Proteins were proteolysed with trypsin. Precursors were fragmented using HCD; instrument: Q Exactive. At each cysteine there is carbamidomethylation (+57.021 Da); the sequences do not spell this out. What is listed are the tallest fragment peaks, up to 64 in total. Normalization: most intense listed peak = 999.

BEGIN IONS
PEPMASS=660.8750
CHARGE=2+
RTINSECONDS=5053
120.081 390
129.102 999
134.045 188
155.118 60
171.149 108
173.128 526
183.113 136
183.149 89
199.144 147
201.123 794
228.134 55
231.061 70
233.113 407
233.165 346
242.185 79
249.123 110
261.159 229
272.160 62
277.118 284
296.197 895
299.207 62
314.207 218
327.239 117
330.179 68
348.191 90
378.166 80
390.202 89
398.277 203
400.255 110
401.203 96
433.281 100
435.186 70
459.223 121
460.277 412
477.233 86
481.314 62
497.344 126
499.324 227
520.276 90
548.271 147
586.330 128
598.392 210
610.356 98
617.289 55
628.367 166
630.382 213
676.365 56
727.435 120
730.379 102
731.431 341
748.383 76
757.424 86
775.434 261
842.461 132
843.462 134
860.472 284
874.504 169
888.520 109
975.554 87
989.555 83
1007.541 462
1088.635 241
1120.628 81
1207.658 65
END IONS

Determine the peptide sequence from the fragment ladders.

The precursor has m/z 660.8750 and charge 2+, which gives a neutral mass of 1319.735 Da.

y fragments, read from the C-terminus, starting with one water and one proton (19.018):
y1 134.045: +115.027 = D
y2 233.113: +99.068 = V
y4 460.277: +227.164 = a mass that would fit K + V
y6 630.382: +170.105 = a mass that would fit A + V, or G + L/I
y7 731.431: +101.049 = T
y8 860.472: +129.041 = E
y9 1007.541: +147.069 = F
y10 1120.628: +113.087 = L/I
y11 1207.658: +87.030 = S
From the last y ion up to MH+: 113.08 = L/I

b ions: N-terminus first, starting mass one proton (1.007):
b2 201.123: +200.116 = a mass that would fit L/I + S, or T + V
b3 314.207: +113.084 = L/I
b(n) 748.383: +434.176 = a gap, left open
b(n) 1088.635: +340.252 = a gap, left open
The gap from the last b ion to the whole peptide (MH+, less water) is 214.10, which corresponds to a mass that would fit D + V

b 748.383 plus y 630.382 differs from the neutral mass plus two protons by 57.01 = G
b 748.383 plus y 460.277 differs from the neutral mass plus two protons by 113.09 = L/I

These steps get as far as LSLFETGL[227.164 Da]VD, leaving the gaps open. L = Leu or Ile.

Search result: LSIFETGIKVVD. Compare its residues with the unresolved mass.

Gap 227.164 -> KV (227.163)
Whole peptide: calculated 1319.734 Da, measured 1319.735.

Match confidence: secure
Fragment assignments:
- y1, 134.05
- y2, 233.11
- y4, 460.28
- y6, 630.38
- y7, 731.43
- y8, 860.47
- y9, 1007.54
- y10, 1120.63
- y11, 1207.66
- b2, 201.12
- b3, 314.21
- b7, 748.38
- b10, 1088.64
- y8-18, 842.46
- b2-18, 183.11
- b3-18, 296.20
- b7-18, 730.38
- b8-18, 843.46
- a2, 173.13
- int VV-28, 171.15
- int VV, 199.14
- int IF-28, 233.17
- int IK, 242.19
- int FE-28, 249.12
- int IF, 261.16
- int TGI, 272.16
- int FE, 277.12
- int GIK, 299.21
- int KVV, 327.24
- int SIF-18, 330.18
- int SIF, 348.19
- int FET, 378.17
- int IFE, 390.20
- int GIKV, 398.28
- int TGIK, 400.26
- int ETGI, 401.20
- int FETG, 435.19
- int SIFE, 477.23
- imm(F), 120.08